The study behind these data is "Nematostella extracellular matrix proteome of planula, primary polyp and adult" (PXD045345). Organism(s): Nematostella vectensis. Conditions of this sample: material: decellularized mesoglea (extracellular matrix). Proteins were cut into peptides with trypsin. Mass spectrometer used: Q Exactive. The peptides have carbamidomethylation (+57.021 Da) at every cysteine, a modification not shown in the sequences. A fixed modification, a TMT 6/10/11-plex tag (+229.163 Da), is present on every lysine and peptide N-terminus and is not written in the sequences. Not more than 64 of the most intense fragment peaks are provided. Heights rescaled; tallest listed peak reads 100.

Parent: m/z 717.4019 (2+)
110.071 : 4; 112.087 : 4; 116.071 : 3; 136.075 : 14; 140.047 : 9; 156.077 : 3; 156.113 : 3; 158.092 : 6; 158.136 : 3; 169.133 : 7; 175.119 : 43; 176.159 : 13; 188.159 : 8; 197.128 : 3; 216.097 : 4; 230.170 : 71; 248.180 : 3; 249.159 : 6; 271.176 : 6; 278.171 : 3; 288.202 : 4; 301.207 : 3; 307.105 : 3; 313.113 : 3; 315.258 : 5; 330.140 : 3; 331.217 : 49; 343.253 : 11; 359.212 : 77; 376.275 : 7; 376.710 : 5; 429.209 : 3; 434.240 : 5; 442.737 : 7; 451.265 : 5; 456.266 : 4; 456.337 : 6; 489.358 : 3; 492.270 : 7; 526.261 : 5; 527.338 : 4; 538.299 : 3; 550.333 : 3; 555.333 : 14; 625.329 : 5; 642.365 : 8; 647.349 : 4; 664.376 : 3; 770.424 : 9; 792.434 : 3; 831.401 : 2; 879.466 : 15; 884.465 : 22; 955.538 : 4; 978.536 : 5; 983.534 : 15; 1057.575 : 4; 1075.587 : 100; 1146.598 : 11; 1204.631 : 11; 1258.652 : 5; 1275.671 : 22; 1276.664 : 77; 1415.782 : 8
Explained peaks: 112.087 imm. R-NH3 | 136.075 imm. Y | 158.092 y1-NH3 | 169.133 int PV-CO | 175.119 y1 | 197.128 int PV | 216.097 int SQ | 230.170 cleaved tag | 271.176 y2-NH3 | 288.202 y2 | 330.140 int SQN | 331.217 a1 | 359.212 b1 | 429.209 int VSQN | 434.240 y3-NH3 | 451.265 y3 | 456.266 b2 | 526.261 int PVSQN | 527.338 a3 | 538.299 y9++ | 550.333 y4 | 555.333 b3 | 625.329 int PVSQNV | 642.365 b4 | 647.349 y5-NH3 | 664.376 y5 | 770.424 b5 | 792.434 y6 | 879.466 y7 | 884.465 b6 | 955.538 a7 | 978.536 y8 | 983.534 b7 | 1057.575 y9-H2O | 1075.587 y9 | 1146.598 b8
ID: EPVSQNVYIR, probability 0.99
Molecular formula: C61[13C]4H105N16[15N]O19; Calculated monoisotopic mass: 1432.7877 Da; Precursor error: +1.1 ppm; Intensity explained: 70%; Bonds covered: 9 of 9; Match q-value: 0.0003; Protein match: Large ribosomal subunit protein uL15/eL18 domain-containing protein (NEMVEDRAFT_v1g236404, A7RJH9); Location: 17-26; Organism: Nematostella vectensis; Stretches of unproven order: none